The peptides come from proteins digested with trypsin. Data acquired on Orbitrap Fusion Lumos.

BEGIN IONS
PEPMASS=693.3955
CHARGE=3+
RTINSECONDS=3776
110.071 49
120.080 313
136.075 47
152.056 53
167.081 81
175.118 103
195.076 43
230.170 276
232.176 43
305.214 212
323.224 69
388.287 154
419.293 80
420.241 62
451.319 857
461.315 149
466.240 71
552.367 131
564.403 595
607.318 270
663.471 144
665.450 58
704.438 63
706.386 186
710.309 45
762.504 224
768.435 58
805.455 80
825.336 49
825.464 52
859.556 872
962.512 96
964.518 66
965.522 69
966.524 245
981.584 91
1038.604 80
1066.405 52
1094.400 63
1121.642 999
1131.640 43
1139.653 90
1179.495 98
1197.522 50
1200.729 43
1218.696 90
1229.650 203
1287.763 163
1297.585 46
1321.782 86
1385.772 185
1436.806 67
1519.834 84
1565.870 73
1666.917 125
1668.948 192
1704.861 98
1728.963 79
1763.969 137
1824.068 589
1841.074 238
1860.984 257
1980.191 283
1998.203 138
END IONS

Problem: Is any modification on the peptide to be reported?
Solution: Yes, the peptide is modified: a TMTpro tag on the N-terminus, a TMTpro tag on K2, phosphorylation on T5 and a TMTpro tag on K10.

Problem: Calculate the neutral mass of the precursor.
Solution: It comes to 2077.165 Da, via (m/z − 1.00728) × 3.

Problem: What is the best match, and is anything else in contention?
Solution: [+304.2071]-DK[+304.2071]EGT[+79.9663]PPLTK[+304.2071] (very high, 99%)

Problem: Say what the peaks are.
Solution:
  305.214 whole tag
  420.241 b(1)
  451.319 y(1)
  552.367 y(2)
  665.450 y(3)
  762.504 y(4)
  859.556 y(5)
  981.584 b(3)
  1038.604 b(4)
  1121.642 b(5)-98
  1218.696 b(6)-98

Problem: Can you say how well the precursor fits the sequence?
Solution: We calculate m/z 693.3953, so the error is +0.2 ppm.

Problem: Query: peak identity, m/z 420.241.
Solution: m/z 420.241 = b(1); the first residue (D), charge 1+.

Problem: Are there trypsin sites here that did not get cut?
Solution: The enzyme failed to cut after K2, giving a count of 1.